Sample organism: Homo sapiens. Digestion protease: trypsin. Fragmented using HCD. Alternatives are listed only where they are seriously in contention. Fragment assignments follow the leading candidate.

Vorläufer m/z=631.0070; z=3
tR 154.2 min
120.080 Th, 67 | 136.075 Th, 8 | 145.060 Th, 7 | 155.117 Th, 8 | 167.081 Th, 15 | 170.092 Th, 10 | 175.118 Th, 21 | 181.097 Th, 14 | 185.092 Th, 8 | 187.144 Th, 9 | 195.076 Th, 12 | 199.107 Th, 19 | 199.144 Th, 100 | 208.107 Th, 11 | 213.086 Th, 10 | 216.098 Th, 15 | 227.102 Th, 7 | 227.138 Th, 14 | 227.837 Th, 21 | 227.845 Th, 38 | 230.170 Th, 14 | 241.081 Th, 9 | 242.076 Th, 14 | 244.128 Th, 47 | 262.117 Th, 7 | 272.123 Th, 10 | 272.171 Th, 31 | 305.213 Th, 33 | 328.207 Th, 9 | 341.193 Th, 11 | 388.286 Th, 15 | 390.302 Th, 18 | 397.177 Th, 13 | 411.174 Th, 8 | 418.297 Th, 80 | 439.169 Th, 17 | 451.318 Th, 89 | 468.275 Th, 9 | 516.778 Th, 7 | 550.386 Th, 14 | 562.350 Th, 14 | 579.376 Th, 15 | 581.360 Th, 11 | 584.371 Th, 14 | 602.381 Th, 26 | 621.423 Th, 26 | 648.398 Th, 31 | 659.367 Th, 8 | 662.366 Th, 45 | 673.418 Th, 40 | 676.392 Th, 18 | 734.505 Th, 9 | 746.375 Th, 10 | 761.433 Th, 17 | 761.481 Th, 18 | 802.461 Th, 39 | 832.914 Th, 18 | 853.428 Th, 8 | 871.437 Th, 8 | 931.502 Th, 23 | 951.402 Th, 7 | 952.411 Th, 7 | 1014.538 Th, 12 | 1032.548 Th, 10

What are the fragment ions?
{"305.21": "tag ion", "390.30": "a1", "418.30": "b1", "451.32": "y1", "562.35": "y2-NH3", "579.38": "y2", "584.37": "b3-H2O", "602.38": "b3", "648.40": "y3-H3PO4", "673.42": "b4", "746.38": "y3", "761.48": "y4-H3PO4", "802.46": "b5", "931.50": "b6", "1014.54": "b7-H2O", "1032.55": "b7"}

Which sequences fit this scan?
[+304.2071]-LPSAEETLS[+79.9663]QK[+304.2071], 0.99

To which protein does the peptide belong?
Zinc finger protein 507 (ZNF507, Q8TCN5), residues 402 to 412.

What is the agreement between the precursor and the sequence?
Expected m/z 631.0072; deviation -0.3 ppm.

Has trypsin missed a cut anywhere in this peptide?
None present.

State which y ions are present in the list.
y1, y2 and y3.